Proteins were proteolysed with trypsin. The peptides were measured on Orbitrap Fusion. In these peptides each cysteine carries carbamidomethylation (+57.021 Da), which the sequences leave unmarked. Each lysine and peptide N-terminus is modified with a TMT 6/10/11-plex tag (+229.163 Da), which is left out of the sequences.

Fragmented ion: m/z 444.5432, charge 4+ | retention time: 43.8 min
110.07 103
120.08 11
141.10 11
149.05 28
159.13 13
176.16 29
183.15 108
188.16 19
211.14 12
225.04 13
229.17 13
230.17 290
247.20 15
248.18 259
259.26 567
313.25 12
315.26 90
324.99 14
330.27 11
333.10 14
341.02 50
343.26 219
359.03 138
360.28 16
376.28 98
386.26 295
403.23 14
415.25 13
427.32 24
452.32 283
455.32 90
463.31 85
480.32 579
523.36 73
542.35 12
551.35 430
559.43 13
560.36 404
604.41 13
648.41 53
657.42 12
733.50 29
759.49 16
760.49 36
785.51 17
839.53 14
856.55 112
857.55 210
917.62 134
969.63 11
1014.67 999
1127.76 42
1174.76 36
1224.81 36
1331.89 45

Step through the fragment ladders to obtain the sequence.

Converting the precursor at m/z 444.5432 (4+) to neutral mass gives 1774.144 Da.

y ions read from the C-terminal end; the starting point is water plus a proton (19.018):
y1 376.28: +357.26 = K(+229.16)
y2 463.31: +87.03 = S
y3 560.36: +97.05 = P
y4 917.62: +357.26 = K(+229.16)
y5 1014.67: +97.05 = P
y6 1127.76: +113.09 = L/I
y7 1224.81: +97.05 = P
Taking the last y ion from MH+ leaves 550.34 = an open gap

Here is the b series, read from the N-terminus and starting from a proton (1.007):
b1 343.26: +342.25 = L/I with the terminal +229.16
b2 480.32: +137.06 = H
b3 551.35: +71.03 = A
b4 648.41: +97.06 = P

Matched peptide: LHAPIPKPSK. Calculated mass: 1774.144 Da. The steps do not tell L from I, so the letters chosen there are not shown by the ladders.

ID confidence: 99%
Fragment matches:
  110.07 imm. H
  183.15 internal-PI-28
  211.14 internal-PI
  230.17 intact tag
  315.26 a1
  343.26 b1
  376.28 y1
  427.32 internal-PK-28
  452.32 a2
  455.32 internal-PK
  463.31 y2
  480.32 b2
  523.36 a3
  542.35 y3-18
  551.35 b3
  560.36 y3
  648.41 b4
  917.62 y4
  1014.67 y5
  1127.76 y6
  1224.81 y7